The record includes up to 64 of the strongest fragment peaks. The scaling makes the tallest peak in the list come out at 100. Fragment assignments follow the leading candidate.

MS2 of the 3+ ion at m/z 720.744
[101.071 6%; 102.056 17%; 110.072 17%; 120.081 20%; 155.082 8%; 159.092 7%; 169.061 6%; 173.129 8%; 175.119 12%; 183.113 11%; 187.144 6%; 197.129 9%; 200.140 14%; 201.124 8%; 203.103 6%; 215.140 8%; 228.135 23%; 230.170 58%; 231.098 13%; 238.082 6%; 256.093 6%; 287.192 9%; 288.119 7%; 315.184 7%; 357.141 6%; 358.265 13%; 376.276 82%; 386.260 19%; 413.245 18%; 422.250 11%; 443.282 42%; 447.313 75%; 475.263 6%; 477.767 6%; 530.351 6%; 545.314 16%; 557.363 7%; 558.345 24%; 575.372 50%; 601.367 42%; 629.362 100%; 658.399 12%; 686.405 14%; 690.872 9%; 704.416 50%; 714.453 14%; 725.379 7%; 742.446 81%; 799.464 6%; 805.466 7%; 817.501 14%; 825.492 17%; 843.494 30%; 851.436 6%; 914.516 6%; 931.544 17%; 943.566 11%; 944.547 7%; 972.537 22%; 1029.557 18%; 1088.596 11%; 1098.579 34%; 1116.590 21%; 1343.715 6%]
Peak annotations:
y1: 376.276
y2: 447.313
y3: 575.372
y4: 704.416
y5: 817.501
y6: 931.544
b1: 287.192
b2: 386.260
b3: 443.282
b4: 629.362
b5: 742.446
b6: 843.494
b7: 972.537
b8: 1029.557
b9: 1116.590
b11: 1343.715
y3-18: 557.363
y3-17: 558.345
y4-18: 686.405
y6-17: 914.516
b9-18: 1098.579
a2: 358.265
a4: 601.367
a5: 714.453
a7: 944.547
a9: 1088.596
int(SL-28): 173.129
int(SL-18): 183.113
int(LT-28): 187.144
int(LT-18): 197.129
int(LN-28): 200.140
int(SL): 201.124
int(TE-28): 203.103
int(LT): 215.140
int(LN): 228.135
int(TE): 231.098
int(TEG): 288.119
immonium Q: 101.071
immonium E: 102.056
immonium W: 159.092
intact tag: 230.170
Hits:
1. [TMT6plex]-GVGWLTEGSLNLEQAK[TMT6plex] 99%
Formula: C91[13C]8H160N22[15N]2O29
Calculated monoisotopic mass: 2159.1992 Da
Intensity explained: 82%
Backbone bonds with an ion: 15 of 15
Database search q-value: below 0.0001
Protein match: Nebulin-related-anchoring protein (Nrap, Q80XB4)
Precursor neutral mass: 2159.210 Da
Stretches of unproven order: none
Apparently also in the isolation window: [TMT6plex]-SLDLFNC[Carbamidomethyl]EVTNLNAYR/3 at m/z 720.04, with y1 175.119, b3 545.314, b4 658.399, b5 805.466, y7 851.436

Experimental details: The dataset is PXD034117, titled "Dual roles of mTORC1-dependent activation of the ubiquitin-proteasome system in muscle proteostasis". organism=Mus musculus. Sample conditions: material: skeletal muscle. The proteins were cleaved with trypsin. Spectra were acquired on Q Exactive HF.